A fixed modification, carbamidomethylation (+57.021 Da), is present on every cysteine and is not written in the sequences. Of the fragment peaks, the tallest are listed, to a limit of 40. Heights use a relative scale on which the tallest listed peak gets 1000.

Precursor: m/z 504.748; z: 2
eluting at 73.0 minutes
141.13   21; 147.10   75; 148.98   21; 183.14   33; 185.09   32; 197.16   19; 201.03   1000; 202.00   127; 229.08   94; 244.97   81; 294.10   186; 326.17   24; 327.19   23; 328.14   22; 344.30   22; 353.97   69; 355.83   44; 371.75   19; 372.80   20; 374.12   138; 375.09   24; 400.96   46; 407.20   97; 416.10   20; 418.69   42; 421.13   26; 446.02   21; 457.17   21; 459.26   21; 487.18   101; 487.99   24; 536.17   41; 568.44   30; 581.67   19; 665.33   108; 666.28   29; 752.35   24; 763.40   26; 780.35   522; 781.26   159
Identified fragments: 147.10 [y1 +K], 294.10 [y2 +F], 407.20 [y3 +L], 536.17 [y4 +E], 665.33 [y5 +E], 780.35 [y6 +D], 229.08 [b2 +DL], 763.40 [y6-17], 326.17 [b3-18], 201.03 [a2], 666.28 [y5+i], 781.26 [y6+i]
Leading candidate: DLDEELFK
How sure: 99%
Modifications: none
Calculated monoisotopic mass: 1007.4811 Da
Matched intensity: 68%
Protein: Acetyltransferase, GNAT family (HMPREF0389_00752, D6GPX9)
Residues: 77-84
Protein's organism: Filifactor alocis
Neutral mass: 1007.481 Da

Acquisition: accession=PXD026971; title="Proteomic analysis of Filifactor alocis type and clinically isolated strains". The biological source of the sample is Filifactor alocis. Conditions of this sample: material: cells; medium: fastidious anaerobe agar; time: 3 days; extract: tryptic digest (PreOmics iST). Digestion enzyme: trypsin. MS/MS on Orbitrap Fusion, fragmentation by HCD. MS2 resolution: low (0.5 m/z tolerance).